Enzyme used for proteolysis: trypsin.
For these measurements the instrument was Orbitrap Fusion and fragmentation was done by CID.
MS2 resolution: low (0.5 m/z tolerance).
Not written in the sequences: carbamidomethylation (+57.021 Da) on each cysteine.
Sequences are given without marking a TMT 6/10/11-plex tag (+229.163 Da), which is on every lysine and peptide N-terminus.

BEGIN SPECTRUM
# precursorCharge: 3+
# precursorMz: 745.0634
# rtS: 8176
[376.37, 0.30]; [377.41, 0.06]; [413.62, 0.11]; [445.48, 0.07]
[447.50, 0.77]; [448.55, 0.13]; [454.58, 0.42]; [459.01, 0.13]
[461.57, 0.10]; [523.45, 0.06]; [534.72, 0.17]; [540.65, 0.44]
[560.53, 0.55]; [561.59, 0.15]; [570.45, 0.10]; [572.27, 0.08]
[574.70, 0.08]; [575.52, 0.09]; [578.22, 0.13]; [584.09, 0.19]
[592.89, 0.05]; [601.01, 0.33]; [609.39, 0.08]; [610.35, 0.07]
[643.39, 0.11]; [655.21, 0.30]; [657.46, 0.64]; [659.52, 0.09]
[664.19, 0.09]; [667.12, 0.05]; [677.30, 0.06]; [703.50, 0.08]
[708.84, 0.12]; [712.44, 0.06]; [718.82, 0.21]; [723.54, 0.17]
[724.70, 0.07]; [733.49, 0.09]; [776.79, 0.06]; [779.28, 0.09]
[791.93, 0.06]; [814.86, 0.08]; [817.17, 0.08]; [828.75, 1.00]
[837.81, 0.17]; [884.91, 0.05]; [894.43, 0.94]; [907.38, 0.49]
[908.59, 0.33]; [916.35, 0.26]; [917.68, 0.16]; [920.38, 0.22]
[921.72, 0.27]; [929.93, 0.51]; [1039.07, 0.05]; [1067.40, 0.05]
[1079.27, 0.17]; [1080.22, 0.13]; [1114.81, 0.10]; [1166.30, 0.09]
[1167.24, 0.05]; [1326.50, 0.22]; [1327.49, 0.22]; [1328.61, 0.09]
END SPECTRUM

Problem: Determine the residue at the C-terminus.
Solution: The residue is lysine (K).

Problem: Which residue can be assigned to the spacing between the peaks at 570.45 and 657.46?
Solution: Gap of 87.01 observed, consistent with residue mass 87.03 for serine (S).

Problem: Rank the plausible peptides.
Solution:
* NLLSCVYSCPSYIAK [very high]

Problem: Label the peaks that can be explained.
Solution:
ion	m/z
y1	376.37
y1 isotope	377.41
y2	447.50
y2 isotope	448.55
y6^2	454.58
b6^2	459.01
y7^2	534.72
b7^2	540.65
y3	560.53
y3 isotope	561.59
b3	570.45
y8^2	578.22
b8^2	584.09
b4	657.46
y9^2	659.52
b9^2	664.19
b10-H2O^2	703.50
y10^2	708.84
b10^2	712.44
y4	723.54
y4 isotope	724.70
b12-H2O^2	828.75
b12^2	837.81
b13-H2O^2	884.91
b13^2	894.43
y6	907.38
b14^2	929.93
b9	1326.50
b9 isotope	1327.49

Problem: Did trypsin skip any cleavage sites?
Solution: Zero.

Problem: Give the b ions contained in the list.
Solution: b3, b4, b6, b7, b8, b9, b10, b12, b13 and b14.

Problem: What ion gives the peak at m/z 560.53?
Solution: The peak at m/z 560.53 belongs to y3, i.e. the last 3 residues (IAK), charge 1+.

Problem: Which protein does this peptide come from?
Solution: HEAT repeat-containing protein 1 (HEATR1, Q9H583), residues 1002 to 1016.